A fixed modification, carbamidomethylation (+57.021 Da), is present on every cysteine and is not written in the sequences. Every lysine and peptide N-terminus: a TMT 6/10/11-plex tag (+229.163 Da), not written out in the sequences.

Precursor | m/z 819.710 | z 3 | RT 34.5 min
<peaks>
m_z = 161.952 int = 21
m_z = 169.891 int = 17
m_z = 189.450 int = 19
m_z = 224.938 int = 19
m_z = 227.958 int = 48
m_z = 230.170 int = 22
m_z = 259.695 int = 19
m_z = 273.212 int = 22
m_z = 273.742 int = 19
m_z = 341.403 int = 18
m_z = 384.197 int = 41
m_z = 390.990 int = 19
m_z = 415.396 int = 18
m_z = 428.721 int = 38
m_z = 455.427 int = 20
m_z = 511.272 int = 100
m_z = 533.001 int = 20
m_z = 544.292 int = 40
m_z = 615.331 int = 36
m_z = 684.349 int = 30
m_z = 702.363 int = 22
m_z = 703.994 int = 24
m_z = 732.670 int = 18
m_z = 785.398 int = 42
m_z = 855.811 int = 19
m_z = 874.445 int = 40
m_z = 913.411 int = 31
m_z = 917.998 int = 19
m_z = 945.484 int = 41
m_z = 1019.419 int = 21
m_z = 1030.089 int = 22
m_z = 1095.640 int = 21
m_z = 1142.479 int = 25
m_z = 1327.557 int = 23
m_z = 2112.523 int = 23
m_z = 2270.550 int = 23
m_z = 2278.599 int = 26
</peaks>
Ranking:
* AENASTAAANNAGGDSAEDHAAGR (confidence 0.90)
PTMs: only the fixed ones; Formula: C93[13C]4H154N33[15N]O41; Source protein: Aspartate--tRNA ligase, cytoplasmic (AspRS, Q7K0E6); Location: 33-56; Observed mass: 2456.108 Da; Order not shown by the fragments: A1-N3, T6-A7, A9-N10, N11-A12, G13-D15, S16-D19, H20-R24
Explained peaks: 230.170 intact tag, 273.212 a(1), 511.272 y(5), 544.292 b(3), 615.331 b(4), 684.349 b(5)-H2O, 702.363 b(5), 785.398 b(6)-H2O, 874.445 b(7), 913.411 y(9), 945.484 b(8), 1142.479 y(12), 1327.557 y(14)

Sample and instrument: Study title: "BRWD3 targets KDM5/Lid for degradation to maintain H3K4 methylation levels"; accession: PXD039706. The sample is from Drosophila melanogaster. Conditions of this sample: material: embryos; time: 18-24 h after egg laying; extract: anti-HA immunoprecipitation; mixed conditions: BRWD3-HA IP and Oregon-R control IP, 3 replicates each. Digestion was done with trypsin. Instrument = Orbitrap Fusion; fragmentation = HCD.